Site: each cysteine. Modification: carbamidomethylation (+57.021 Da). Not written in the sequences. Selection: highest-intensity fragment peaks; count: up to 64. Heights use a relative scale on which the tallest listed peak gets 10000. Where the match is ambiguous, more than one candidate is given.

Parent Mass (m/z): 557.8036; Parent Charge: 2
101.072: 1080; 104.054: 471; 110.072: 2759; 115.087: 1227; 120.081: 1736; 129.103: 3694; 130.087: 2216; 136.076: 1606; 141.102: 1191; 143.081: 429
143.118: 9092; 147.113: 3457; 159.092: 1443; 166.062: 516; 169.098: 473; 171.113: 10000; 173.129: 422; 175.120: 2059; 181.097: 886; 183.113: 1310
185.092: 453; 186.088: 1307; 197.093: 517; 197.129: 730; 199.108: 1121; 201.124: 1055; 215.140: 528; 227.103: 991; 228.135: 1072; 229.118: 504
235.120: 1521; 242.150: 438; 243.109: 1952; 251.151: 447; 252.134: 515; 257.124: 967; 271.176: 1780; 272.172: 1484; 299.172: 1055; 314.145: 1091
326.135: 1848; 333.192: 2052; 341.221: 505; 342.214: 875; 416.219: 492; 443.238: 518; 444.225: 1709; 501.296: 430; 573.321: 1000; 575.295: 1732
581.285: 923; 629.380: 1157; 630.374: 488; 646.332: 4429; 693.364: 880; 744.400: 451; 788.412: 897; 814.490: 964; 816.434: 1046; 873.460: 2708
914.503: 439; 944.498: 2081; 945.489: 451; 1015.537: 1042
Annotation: 147.113 -> y1 | 333.192 -> y2 | 575.295 -> y4 | 646.332 -> y5 | 816.434 -> y7 | 873.460 -> y8 | 944.498 -> y9 | 1015.537 -> y10 | 171.113 -> b2 | 242.150 -> b3 | 299.172 -> b4 | 129.103 -> y1-H2O | 130.087 -> y1-NH3 | 443.238 -> y3-H2O | 444.225 -> y3-NH3 | 143.118 -> a2 | 271.176 -> a4 | 115.087 -> int(AA-CO) | 143.081 -> int(AA) | 186.088 -> int(AN) | 228.135 -> int(GGI) | 243.109 -> int(NQ) | 257.124 -> int(AAGG) | 314.145 -> int(ANQ) | 101.072 -> Q immonium | 159.092 -> W immonium
Candidates:
- VAAGGIANQWK 0.99
Elemental formula: C50H79N15O14
Precursor error: -0.4 ppm
Matched intensity: 63%
Bond coverage: 8 of 10
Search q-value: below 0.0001
Protein's organism: Neurospora crassa
Order taken from the database: G5-I6, N8-Q9

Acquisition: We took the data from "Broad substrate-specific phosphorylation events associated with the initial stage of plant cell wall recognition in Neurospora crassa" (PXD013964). Species sampled: Neurospora crassa. Recorded for this sample: strain: FGSC 2489; genotype: wild type; medium: Vogel's salts, pre-grown on 2% sucrose; treatment: cellobiose; dose: 0.5%; time: 2 minute. Protease for the digest: trypsin. Which instrument? Q Exactive.